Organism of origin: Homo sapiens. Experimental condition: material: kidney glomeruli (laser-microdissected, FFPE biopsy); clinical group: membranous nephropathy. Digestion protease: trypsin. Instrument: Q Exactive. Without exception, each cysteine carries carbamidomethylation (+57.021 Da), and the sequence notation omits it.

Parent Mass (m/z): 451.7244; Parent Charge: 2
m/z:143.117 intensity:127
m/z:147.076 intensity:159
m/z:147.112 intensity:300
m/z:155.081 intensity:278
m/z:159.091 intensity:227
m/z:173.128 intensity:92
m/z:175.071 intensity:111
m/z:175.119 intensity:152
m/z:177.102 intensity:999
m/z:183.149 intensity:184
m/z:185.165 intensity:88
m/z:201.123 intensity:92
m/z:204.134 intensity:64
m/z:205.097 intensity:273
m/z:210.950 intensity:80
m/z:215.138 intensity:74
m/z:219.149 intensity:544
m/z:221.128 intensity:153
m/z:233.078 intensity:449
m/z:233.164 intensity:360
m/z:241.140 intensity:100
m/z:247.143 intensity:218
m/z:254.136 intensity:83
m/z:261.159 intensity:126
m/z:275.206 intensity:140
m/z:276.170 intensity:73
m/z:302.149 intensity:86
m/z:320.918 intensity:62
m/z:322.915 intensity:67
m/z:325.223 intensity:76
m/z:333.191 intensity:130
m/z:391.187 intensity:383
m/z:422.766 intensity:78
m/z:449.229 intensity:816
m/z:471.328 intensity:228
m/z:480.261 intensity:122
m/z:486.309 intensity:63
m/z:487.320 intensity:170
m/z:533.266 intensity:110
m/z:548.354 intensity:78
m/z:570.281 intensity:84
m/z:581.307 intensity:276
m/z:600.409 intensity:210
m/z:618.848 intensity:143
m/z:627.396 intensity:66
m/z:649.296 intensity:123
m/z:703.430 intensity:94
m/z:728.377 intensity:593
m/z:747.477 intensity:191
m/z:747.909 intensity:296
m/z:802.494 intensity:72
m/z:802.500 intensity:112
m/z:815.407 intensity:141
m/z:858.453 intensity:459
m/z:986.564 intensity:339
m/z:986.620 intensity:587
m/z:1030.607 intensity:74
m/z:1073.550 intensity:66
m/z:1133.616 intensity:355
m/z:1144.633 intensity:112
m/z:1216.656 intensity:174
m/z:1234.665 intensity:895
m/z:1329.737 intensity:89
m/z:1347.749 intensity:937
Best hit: SSFTFWK
Probability correct: 0.90
Mods: none; Mass error: +0.9 ppm; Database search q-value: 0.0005; Protein: Secretory phospholipase A2 receptor (PLA2R1, Q13018); Taxon: Homo sapiens; Order taken from the database: none
Peak identities: 147.112 = y1; 333.191 = y2; 480.261 = y3; 581.307 = y4; 728.377 = y5; 815.407 = y6; 175.071 = b2; 147.076 = a2; 159.091 = imm. W